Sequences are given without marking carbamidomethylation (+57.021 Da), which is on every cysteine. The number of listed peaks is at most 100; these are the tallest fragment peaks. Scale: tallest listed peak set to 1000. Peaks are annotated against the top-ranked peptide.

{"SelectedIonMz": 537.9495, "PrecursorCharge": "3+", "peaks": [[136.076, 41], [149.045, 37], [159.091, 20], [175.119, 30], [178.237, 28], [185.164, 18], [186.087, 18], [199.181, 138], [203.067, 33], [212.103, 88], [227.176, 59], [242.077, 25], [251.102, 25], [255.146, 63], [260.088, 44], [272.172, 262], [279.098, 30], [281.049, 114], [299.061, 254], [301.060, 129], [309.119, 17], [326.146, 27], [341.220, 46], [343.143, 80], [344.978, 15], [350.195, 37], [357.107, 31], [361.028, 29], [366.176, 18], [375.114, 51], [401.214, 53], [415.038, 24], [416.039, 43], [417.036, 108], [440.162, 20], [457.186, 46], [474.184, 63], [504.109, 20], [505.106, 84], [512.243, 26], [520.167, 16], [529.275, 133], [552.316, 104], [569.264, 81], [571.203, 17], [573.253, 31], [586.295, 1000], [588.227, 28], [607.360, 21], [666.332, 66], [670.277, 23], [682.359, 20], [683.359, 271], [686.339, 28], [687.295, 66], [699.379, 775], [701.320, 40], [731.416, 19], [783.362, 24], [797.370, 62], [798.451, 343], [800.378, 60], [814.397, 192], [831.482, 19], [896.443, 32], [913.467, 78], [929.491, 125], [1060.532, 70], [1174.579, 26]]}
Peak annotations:
* 175.119 = y1+ +R
* 272.172 = y2+ +P
* 401.214 = y3+ +E
* 529.275 = y4+ +Q
* 586.295 = y5+ +G
* 699.379 = y6+ +L
* 350.195 = y6++
* 798.451 = y7+ +V
* 929.491 = y8+ +M
* 1060.532 = y9+ +M
* 1174.579 = y10+ +N
* 227.176 = b2+ +LI
* 341.220 = b3+ +N
* 552.316 = b5+ +PN
* 683.359 = b6+ +M
* 814.397 = b7+ +M
* 913.467 = b8+ +V
* 255.146 = y2-NH3+
* 512.243 = y4-NH3+
* 569.264 = y5-NH3+
* 682.359 = y6-NH3+
* 666.332 = b6-NH3+
* 797.370 = b7-NH3+
* 896.443 = b8-NH3+
* 199.181 = a2+
* 186.087 = int. GQ
* 212.103 = int. NP
* 326.146 = int. NPN
* 343.143 = int. PNM
* 457.186 = int. NPNM
* 474.184 = int. PNMM
* 573.253 = int. PNMMV
* 686.339 = int. PNMMVL
Best match: LINPNMMVLGQEPR
Confidence: 99%
Calculated monoisotopic mass: 1610.8273 Da
Intensity explained: 74%
Bond coverage: 12 of 13

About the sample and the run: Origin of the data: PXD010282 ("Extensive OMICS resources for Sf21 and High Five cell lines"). The study covers Spodoptera frugiperda and Trichoplusia ni. The sample: strain: High Five; material: cells; extract: tryptic peptides, high pH reversed-phase prefractionated; method: MaxQuant Andromeda peak list, HCD FTMS. Protease used: trypsin. Note that fragments of known charge are reported as if singly charged.